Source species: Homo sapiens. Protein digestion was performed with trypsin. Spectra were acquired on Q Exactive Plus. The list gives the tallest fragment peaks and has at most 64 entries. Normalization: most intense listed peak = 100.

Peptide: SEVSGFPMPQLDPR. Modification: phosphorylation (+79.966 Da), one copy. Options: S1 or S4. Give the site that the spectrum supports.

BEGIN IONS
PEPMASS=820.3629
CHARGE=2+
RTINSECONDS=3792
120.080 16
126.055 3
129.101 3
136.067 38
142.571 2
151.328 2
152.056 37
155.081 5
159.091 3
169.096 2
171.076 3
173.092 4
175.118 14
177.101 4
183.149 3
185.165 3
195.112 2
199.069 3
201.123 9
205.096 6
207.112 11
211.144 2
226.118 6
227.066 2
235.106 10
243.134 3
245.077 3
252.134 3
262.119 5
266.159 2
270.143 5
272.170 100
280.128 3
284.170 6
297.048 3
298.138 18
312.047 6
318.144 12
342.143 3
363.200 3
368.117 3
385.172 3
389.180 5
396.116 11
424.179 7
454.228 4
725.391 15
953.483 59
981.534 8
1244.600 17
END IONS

The modification resides on S1; written in full, S[Phospho]EVSGFPMPQLDPR. A fit to b2 at 297.048, b3 at 396.116 and y11 at 1244.600 is obtained with S1 and not with S4.

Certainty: 0.99
Annotation:
y2 272.170
y8 953.483
b3-H3PO4 298.138
y11 1244.600
Imm-F 120.080
y6 725.391
y1 175.118
b3 396.116
internal PQ 226.118
internal GF 205.096
internal SGFP 389.180
internal PQLD 454.228
internal GF-CO 177.101
a3 368.117
b2-H3PO4 199.069
b4-H3PO4 385.172
b2 297.048